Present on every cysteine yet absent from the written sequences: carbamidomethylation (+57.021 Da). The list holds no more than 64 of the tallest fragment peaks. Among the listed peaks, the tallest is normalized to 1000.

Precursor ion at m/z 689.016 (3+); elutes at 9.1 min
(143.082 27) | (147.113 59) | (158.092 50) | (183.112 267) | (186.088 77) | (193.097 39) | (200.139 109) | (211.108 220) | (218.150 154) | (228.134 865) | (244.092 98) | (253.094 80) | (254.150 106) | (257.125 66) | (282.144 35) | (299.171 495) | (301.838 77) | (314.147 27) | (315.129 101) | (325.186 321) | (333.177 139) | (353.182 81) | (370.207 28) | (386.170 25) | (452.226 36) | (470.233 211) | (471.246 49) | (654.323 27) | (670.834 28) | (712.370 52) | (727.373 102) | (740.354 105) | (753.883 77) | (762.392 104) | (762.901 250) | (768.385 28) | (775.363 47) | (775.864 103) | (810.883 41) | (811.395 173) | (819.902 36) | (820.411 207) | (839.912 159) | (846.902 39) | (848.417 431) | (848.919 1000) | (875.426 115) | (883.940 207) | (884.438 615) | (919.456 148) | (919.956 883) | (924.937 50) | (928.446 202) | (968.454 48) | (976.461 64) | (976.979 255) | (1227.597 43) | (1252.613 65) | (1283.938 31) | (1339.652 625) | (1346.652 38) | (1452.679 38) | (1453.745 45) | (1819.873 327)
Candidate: LNAAGDAISD[Dehydrated]KVSENKHDAK [85%]
Elemental formula: C86H141N27O32
Theoretical neutral mass: 2064.0236 Da
Matched intensity: 57%
Backbone bonds with an ion: 14 of 19
Residues the ladder does not order: A7-I8, D10-V12, S13-E14, N15-K16
Marked peaks: b2 228.134, y12 1339.652, b3 299.171, y16^2 848.417, y18-H2O 1819.873, int(D[Dehydrated]KV) 325.186, b2-NH3 211.108, y4 470.233, y17^2 883.940, y8 928.446, y15-NH3^2 811.395, y16-NH3^2 839.912, y2 218.150, y18^2 919.456, y3 333.177, y17-NH3^2 875.426, a2 200.139, y14^2 762.392, int(AAGD) 315.129, int(EN) 244.092, b4-NH3 353.182, int(HD) 253.094, int(NA) 186.088, y14-NH3^2 753.883, int(NAA) 257.125, y11 1252.613, y19^2 976.461, y1 147.113, y6 712.370, int(NA-CO) 158.092, y4-H2O 452.226, y15^2 819.902, b3-NH3 282.144, b4 370.207, int(AA) 143.082, int(NAAG) 314.147

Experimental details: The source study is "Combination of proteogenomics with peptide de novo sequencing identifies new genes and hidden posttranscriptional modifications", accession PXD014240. The sample was taken from Sordaria macrospora. Recorded for this sample: strain: R19027 (wild type); genotype: wild type; genome: PRJNA391581; material: mycelium; time: 7 days; medium: BMM liquid medium; method: trypsin digestion, pH 8. Peptides were generated by digestion with trypsin.